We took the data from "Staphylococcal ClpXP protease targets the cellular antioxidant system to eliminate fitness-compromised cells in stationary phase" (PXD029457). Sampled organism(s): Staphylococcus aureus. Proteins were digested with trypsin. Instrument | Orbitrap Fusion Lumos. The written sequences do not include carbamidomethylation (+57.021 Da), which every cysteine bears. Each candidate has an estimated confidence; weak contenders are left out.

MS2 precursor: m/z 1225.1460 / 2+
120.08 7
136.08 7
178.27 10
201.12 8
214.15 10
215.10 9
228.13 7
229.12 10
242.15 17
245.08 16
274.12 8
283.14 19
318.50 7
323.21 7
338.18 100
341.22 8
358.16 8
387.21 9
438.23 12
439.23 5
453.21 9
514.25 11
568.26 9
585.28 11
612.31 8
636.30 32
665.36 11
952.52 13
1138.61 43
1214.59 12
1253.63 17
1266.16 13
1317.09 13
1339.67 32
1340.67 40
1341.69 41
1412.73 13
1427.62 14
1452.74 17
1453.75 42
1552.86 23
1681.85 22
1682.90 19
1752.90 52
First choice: QLVDEIAEVLSNSVSTVIVDYR (good)
Monoisotopic mass: 2448.2748 Da
Precursor error: +1.1 ppm
Explained intensity: 45%
Precursor neutral mass: 2448.277 Da
Residues the ladder does not order: Q1-L2, D4-E5, I6-L10, S11-N12, S13-V17, I18-V19, Y21-R22
Fragment matches: 338.18 y2, 1138.61 y10, 1341.69 y12 iso2, 1340.67 y12 iso1, 1339.67 y12, 242.15 b2, 438.23 b4-H2O, 585.28 b5, 665.36 y5, 214.15 a2, 568.26 b5-NH3, 453.21 y3, 341.22 b3, 323.21 b3-H2O, 136.08 Y immonium